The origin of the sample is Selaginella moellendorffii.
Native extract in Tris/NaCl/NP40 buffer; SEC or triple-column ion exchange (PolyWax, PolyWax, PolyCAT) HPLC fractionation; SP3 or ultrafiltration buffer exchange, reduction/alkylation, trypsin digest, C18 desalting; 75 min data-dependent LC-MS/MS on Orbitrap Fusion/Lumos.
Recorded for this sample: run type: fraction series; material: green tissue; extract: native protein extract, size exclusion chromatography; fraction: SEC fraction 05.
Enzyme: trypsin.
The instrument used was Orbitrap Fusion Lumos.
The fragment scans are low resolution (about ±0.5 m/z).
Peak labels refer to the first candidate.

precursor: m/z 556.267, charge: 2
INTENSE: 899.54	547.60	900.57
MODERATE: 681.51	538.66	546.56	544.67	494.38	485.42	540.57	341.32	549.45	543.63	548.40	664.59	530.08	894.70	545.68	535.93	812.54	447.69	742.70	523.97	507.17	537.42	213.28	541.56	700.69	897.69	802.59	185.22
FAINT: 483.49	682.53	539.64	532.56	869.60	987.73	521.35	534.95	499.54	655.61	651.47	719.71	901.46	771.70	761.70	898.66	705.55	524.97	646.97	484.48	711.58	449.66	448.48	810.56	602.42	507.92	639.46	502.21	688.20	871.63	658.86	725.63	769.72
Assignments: y8 (899.54), b2 (213.28), b5 (502.21), a2 (185.22), precursor-18^2 (547.60), y8 isotope (900.57)
Assignment: VISSDNADYK
Certainty: confident
Elemental formula: C47H74N12O19; Monoisotopic mass: 1110.5193 Da; Matched intensity: 35%; Bond coverage: 2 of 9; Order not shown by the fragments: V1-I2, S3-D5, N6-K10